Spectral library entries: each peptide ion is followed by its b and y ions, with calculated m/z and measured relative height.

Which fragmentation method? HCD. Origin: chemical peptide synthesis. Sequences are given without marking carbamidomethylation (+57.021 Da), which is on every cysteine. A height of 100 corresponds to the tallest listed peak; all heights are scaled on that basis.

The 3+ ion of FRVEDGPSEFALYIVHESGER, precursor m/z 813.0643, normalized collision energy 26
(175.119 1.00) [y1]
(357.662 1.00) [y6 2+]
(407.196 1.00) [y7 2+]
(463.738 1.00) [y8 2+]
(577.258 2.00) [y5]
(582.770 2.00) [b10 2+]
(618.288 1.00) [b11 2+]
(647.315 2.00) [b5]
(674.830 2.00) [b12 2+]
(714.317 4.00) [y6]
(756.362 2.00) [b13 2+]
(813.385 100.00) [y7]
(895.939 2.00) [y16 2+]
(926.469 3.00) [y8]
(1017.464 2.00) [b9]
(1089.532 2.00) [y9]
(1202.616 1.00) [y10]
(1235.569 2.00) [b11]
(1348.653 2.00) [b12]

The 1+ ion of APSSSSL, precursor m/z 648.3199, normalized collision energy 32
(169.097 87.01) [b2]
(219.134 32.01) [y2]
(256.129 62.99) [b3]
(306.166 16.00) [y3]
(343.161 58.98) [b4]
(393.198 15.00) [y4]
(430.193 34.01) [b5]
(517.225 22.00) [b6]
(577.283 100.00) [y6]

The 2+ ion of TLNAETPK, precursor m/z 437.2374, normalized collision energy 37
(147.113 17.00) [y1]
(215.139 13.00) [b2]
(244.166 100.00) [y2]
(345.213 18.99) [y3]
(474.256 6.00) [y4]
(545.293 14.00) [y5]
(659.336 6.00) [y6]

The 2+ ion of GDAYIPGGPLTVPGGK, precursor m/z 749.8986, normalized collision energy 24
(244.093 6.00) [b3]
(358.208 12.00) [y4]
(407.156 30.00) [b4]
(457.277 1.00) [y5]
(490.282 16.00) [y11 2+]
(520.240 25.00) [b5]
(546.824 6.00) [y12 2+]
(768.461 2.00) [y8]
(825.483 1.00) [y9]
(882.504 2.00) [y10]
(979.557 100.00) [y11]
(1092.641 4.00) [y12]
(1141.589 3.00) [b12]

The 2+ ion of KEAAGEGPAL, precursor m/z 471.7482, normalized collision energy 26
(132.102 73.00) [y1]
(203.139 4.00) [y2]
(258.145 4.00) [b2]
(293.645 2.00) [b6 2+]
(300.192 26.00) [y3]
(322.156 10.00) [b7 2+]
(329.182 8.00) [b3]
(357.213 20.00) [y4]
(370.682 34.01) [b8 2+]
(400.219 12.00) [b4]
(406.201 11.00) [b9 2+]
(457.241 4.00) [b5]
(486.256 2.00) [y5]
(543.277 7.00) [y6]
(586.283 18.99) [b6]
(614.314 4.00) [y7]
(643.305 100.00) [b7]
(685.352 2.00) [y8]
(740.357 3.00) [b8]
(811.394 83.01) [b9]

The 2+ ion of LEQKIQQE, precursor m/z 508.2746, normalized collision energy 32
(148.060 32.01) [y1]
(243.134 100.00) [b2]
(276.119 26.00) [y2]
(499.287 23.00) [b4]
(612.372 35.01) [b5]
(645.357 52.00) [y5]
(740.430 26.00) [b6]
(773.415 81.98) [y6]
(902.458 49.00) [y7]

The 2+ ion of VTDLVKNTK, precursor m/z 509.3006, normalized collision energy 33
(147.113 100.00) [y1]
(201.123 58.98) [b2]
(248.160 46.00) [y2]
(316.150 23.00) [b3]
(351.729 10.00) [y6 2+]
(362.203 38.99) [y3]
(409.243 16.00) [y7 2+]
(429.234 12.00) [b4]
(459.766 29.00) [y8 2+]
(490.298 54.98) [y4]

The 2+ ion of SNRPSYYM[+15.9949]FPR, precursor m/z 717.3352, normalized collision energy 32
(175.119 20.78) [y1]
(202.082 23.38) [b2]
(272.172 27.27) [y2]
(358.183 100.00) [b3]
(419.240 14.28) [y3]
(434.701 7.79) [b7 2+]
(455.236 2.60) [b4]
(508.219 14.28) [b8 2+]
(538.747 10.39) [y8 2+]
(542.268 2.60) [b5]
(566.276 5.19) [y4]
(616.798 5.19) [y9 2+]
(705.331 10.39) [b6]
(729.339 10.39) [y5]
(868.395 16.88) [b7]
(892.402 5.19) [y6]
(979.434 7.79) [y7]
(1015.430 15.59) [b8]
(1076.487 61.04) [y8]
(1162.499 18.18) [b9]
(1259.551 2.60) [b10]